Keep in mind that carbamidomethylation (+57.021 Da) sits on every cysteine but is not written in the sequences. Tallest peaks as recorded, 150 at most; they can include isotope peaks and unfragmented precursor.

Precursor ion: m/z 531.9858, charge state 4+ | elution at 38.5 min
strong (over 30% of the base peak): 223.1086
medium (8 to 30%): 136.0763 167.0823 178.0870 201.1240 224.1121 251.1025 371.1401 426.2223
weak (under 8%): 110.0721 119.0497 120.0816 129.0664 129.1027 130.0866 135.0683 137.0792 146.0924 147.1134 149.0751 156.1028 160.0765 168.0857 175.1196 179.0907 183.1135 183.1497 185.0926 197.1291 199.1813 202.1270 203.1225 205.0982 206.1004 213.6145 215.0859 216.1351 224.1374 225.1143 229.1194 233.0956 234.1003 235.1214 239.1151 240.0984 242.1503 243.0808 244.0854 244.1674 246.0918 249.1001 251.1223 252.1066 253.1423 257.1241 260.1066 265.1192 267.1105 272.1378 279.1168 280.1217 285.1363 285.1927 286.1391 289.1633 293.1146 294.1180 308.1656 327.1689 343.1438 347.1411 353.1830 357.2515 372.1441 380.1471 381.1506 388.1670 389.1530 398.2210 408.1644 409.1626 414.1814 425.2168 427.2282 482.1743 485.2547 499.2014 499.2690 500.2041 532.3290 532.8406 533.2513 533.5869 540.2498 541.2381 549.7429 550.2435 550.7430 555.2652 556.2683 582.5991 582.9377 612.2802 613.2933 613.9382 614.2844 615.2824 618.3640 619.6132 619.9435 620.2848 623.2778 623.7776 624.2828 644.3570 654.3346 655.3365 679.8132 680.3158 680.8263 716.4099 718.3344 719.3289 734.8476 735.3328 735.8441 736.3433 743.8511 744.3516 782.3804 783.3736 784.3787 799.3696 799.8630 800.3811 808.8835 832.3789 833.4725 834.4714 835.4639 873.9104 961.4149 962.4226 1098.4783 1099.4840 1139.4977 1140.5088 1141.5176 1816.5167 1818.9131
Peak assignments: 223.1086 = a2, 136.0763 = immonium Y, 251.1025 = b2, 224.1121 = a2 isotope, 426.2223 = y3, 371.1401 = int(EMQ-18), 233.0956 = b2-18, 555.2652 = y4, 623.2778 = y9^2+, 735.3328 = y11-17^2+, 260.1066 = int(MQ), 832.3789 = y6, 289.1633 = y2, 799.3696 = y12-17^2+, 175.1196 = y1, 388.1670 = int(MQQ), 380.1471 = b3, 110.0721 = immonium H, 120.0816 = immonium F, 285.1363 = int(FH), 961.4149 = y7, 679.8132 = y10^2+, 257.1241 = int(QQ), 549.7429 = y8^2+, 623.7776 = y9^2+ isotope, 550.2435 = y8^2+ isotope, 265.1192 = int(YE-28), 744.3516 = y11^2+ isotope, 680.3158 = y10^2+ isotope, 427.2282 = y3 isotope, 718.3344 = y5, 293.1146 = int(YE), 372.1441 = int(EMQ-18) isotope, 962.4226 = y7 isotope, 743.8511 = y11^2+, 252.1066 = b2 isotope, 137.0792 = immonium Y isotope, 1098.4783 = y8, 734.8476 = y11-18^2+, 267.1105 = int(HE), 556.2683 = y4 isotope, 239.1151 = int(HE-28), 624.2828 = y9^2+ 2nd isotope, 213.6145 = y3^2+, 225.1143 = a2 2nd isotope, 381.1506 = int(HEN), 272.1378 = y2-17, 550.7430 = y8^2+ 2nd isotope, 234.1003 = b2-18 isotope, 242.1503 = int(QL), 1099.4840 = y8 isotope, 582.5991 = y13^3+, 582.9377 = y13^3+ isotope, 414.1814 = int(FHE), 286.1391 = int(FH) isotope, 389.1530 = int(EMQ), 294.1180 = int(YE) isotope, 249.1001 = int(HE-18), 398.2210 = int(LFH), 205.0982 = y3-17^2+
Candidate: SYEMQQLFHENYEHNR
Reliability: very strong, 99%
Modifications: none; Formula: C92H129N27O30S; Explained intensity: 67%; From protein: Chondroitin sulfate synthase 3 (CHSY3, Q70JA7); Position in protein: 360-375; Neutral mass: 2123.914 Da; Order not shown by the fragments: S1-Y2, M4-Q5

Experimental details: This sample is of Homo sapiens origin. Peptides were fragmented with HCD.